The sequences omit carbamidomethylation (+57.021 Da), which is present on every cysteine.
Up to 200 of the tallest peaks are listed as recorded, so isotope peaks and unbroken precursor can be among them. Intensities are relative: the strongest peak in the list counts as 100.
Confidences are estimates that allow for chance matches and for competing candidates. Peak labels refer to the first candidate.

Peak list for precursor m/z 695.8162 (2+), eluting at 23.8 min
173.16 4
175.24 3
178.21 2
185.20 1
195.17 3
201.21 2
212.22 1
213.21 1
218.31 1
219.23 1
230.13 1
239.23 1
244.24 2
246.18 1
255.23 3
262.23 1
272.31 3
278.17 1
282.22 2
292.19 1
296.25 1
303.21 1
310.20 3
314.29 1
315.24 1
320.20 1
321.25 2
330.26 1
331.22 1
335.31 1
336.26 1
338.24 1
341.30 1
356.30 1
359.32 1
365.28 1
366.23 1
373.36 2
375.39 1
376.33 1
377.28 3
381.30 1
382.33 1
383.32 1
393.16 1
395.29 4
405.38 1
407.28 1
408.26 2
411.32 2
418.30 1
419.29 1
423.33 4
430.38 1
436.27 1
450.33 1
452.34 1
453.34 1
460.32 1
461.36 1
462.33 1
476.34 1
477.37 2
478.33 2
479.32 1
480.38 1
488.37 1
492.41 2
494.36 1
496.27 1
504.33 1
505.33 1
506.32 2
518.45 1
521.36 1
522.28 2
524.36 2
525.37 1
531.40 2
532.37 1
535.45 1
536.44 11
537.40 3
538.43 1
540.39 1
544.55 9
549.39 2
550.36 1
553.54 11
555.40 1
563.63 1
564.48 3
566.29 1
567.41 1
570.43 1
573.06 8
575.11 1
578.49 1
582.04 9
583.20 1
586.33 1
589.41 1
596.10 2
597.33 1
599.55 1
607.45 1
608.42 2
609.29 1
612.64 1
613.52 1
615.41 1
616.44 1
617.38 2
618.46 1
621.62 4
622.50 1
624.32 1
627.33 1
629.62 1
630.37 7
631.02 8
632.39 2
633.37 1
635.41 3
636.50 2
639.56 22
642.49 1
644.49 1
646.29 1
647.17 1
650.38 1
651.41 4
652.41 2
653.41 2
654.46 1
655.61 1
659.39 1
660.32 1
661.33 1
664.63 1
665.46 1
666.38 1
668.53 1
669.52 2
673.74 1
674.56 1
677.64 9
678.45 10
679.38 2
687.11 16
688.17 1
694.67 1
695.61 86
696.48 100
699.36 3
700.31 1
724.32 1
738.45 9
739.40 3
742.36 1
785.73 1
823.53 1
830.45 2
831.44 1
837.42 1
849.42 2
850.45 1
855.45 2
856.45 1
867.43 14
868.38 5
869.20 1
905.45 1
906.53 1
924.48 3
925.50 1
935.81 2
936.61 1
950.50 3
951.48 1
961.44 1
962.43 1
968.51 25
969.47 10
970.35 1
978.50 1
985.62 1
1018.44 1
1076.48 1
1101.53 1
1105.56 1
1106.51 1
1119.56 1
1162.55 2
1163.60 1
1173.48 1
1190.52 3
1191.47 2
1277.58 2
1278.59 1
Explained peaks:
175.24,y1
201.21,a2
212.22,b2-17
255.23,y2-17
272.31,y2
373.36,y3
395.29,a4
423.33,b4
506.32,b5-18
524.36,b5
525.37,b5 iso1
536.44,y4
537.40,y4 iso1
553.54,y9^2
582.04,y10^2
630.37,y11-18^2
635.41,b6-18
639.56,y11^2
651.41,y5
652.41,y5 iso1
687.11,precursor-18^2
738.45,y6
739.40,y6 iso1
837.42,b8-18
849.42,y7-18
850.45,y7-18 iso1
855.45,b8
856.45,b8 iso1
867.43,y7
868.38,y7 iso1
950.50,y8-18
951.48,y8-18 iso1
968.51,y8
969.47,y8 iso1
1018.44,b9
1101.53,b10-18
1105.56,y9
1106.51,y9 iso1
1119.56,b10
1277.58,y11
1278.59,y11 iso1
Best match: LN(deam)GHTESDYTPR, probability 0.98
Modifications: deamidation on N2 | Formula: C58H87N17O23 | Theoretical neutral mass: 1389.6161 Da | Precursor error: +1.3 ppm | Intensity explained: 32% | Precursor neutral mass: 1389.618 Da | Residues whose order the peaks leave open: none

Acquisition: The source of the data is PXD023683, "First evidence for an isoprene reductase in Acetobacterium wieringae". Peptides were generated by digestion with trypsin. Instrument used: Orbitrap Fusion Lumos. Fragmentation used: HCD. The fragment scans are low resolution (about ±0.5 m/z).